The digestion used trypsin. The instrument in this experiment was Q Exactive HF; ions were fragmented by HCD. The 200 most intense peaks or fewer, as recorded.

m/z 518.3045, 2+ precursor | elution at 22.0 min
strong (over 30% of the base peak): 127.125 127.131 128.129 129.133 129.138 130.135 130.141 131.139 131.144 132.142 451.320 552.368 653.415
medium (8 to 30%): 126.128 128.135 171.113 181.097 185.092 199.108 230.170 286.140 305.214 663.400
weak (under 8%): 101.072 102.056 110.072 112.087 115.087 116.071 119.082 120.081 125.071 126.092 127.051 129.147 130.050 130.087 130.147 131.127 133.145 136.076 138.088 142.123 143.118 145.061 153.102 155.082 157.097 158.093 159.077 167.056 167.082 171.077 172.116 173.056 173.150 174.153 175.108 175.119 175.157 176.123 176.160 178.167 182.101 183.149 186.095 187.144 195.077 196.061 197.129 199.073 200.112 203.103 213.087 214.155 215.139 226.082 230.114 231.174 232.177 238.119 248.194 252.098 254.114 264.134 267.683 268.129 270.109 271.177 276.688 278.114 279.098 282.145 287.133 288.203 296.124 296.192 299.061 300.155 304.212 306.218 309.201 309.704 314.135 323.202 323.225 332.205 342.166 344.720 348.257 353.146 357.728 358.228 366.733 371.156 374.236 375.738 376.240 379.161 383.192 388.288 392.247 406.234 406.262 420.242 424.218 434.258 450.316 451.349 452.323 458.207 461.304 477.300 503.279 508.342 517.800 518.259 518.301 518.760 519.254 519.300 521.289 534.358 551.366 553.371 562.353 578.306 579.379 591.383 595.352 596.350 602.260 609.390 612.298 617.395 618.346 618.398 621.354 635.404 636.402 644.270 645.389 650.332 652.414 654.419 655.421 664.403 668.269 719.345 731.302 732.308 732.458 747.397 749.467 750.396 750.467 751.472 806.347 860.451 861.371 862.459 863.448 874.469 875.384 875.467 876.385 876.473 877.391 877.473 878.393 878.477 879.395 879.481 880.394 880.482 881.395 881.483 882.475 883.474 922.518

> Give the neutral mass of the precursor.
Neutral mass = 2 × (m/z − 1.00728) = 1034.594 Da.

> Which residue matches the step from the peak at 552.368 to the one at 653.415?
The step is 101.047; threonine (T) has residue mass 101.048 and matches it.

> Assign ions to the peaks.
126.128 -> reporter; 127.125 -> reporter; 127.131 -> reporter; 128.129 -> reporter; 128.135 -> reporter; 129.133 -> reporter; 129.138 -> reporter; 130.135 -> reporter; 130.141 -> reporter; 130.147 -> reporter; 131.139 -> reporter; 131.144 -> reporter; 132.142 -> reporter; 133.145 -> reporter; 143.118 -> a_2+; 145.061 -> GD-CO internal; 153.102 -> b_2-H2O+; 171.113 -> b_2+; 172.116 -> b_2+ M+1; 173.056 -> GD internal; 175.108 -> TT-CO internal; 181.097 -> PT-H2O internal; 182.101 -> PT-H2O internal M+1; 185.092 -> DP-CO internal; 186.095 -> DP-CO internal M+1; 199.108 -> PT internal; 200.112 -> PT internal M+1; 203.103 -> TT internal; 213.087 -> DP internal; 268.129 -> b_3-H2O+; 270.109 -> GDP internal; 282.145 -> PTT-H2O internal; 286.140 -> b_3+; 296.124 -> DPT-H2O internal; 300.155 -> PTT internal; 305.214 -> whole tag; 306.218 -> whole tag M+1; 314.135 -> DPT internal; 366.733 -> y_4-H2O++; 371.156 -> GDPT internal; 375.738 -> y_4++; 376.240 -> y_4++ M+1; 383.192 -> b_4+; 451.320 -> y_1+; 452.323 -> y_1+ M+1; 518.301 -> p++; 534.358 -> y_2-H2O+; 552.368 -> y_2+; 553.371 -> y_2+ M+1; 635.404 -> y_3-H2O+; 636.402 -> y_3-H2O+ M+1; 653.415 -> y_3+; 654.419 -> y_3+ M+1; 655.421 -> y_3+ M+2; 732.458 -> y_4-H2O+; 750.467 -> y_4+; 751.472 -> y_4+ M+1; 922.518 -> y_6+

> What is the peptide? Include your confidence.
LGDPTTK[TMTpro] (highly likely, 95%)

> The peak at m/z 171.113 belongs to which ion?
Ion b_2+ is the peak at m/z 171.113: the first 2 residues (LG), charge 1+.

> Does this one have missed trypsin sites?
The peptide contains none.